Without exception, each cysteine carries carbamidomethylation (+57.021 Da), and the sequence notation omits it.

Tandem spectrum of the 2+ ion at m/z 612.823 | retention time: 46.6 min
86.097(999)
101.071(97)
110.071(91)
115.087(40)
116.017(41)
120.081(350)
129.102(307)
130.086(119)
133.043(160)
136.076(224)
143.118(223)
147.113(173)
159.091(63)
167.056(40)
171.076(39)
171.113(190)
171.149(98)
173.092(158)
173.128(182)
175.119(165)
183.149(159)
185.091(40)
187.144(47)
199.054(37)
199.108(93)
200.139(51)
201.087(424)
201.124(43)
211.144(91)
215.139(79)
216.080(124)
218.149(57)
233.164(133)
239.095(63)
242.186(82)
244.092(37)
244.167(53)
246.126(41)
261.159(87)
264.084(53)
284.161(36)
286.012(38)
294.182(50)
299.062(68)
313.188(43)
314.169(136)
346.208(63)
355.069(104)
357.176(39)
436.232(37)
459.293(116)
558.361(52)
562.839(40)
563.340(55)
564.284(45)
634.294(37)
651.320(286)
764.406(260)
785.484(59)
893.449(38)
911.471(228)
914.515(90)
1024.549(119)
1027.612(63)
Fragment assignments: {"immonium L/I": 86.097, "immonium Q": 101.071, "immonium F": 120.081, "a2": 173.092, "int. LS-CO": 173.128, "y1": 175.119, "b2": 201.087, "int. LS": 201.124, "int. IF-CO": 233.164, "int. IF": 261.159, "b3": 314.169, "y3": 436.232, "y4": 564.284, "y5-NH3": 634.294, "y5": 651.320, "y6": 764.406, "y7-H2O": 893.449, "y7": 911.471, "y8": 1024.549}
Putative IDs:
  AEIFLSQFNR, secure, 99%
Modifications: none
Molecular formula: C56H85N15O16
Monoisotopic mass: 1223.6299 Da
Share of listed intensity explained: 50%
Bond coverage: 7 of 9
Protein: Meiosis-specific coiled-coil domain-containing protein MEIOC (Meioc, A2AG06)
Location: 314-323
Species: Mus musculus

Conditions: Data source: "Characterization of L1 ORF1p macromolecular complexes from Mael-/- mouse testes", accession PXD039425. Organism: Mus musculus. Conditions of this sample: strain: C57BL/6; material: testis extract; genotype: Mael knockout; time: 3 months of age; treatment: anti-ORF1p immunoprecipitation; extract: 300 mM KCl wash; rnase treatment: none. Protease for the digest: trypsin. Setup: Q Exactive, HCD.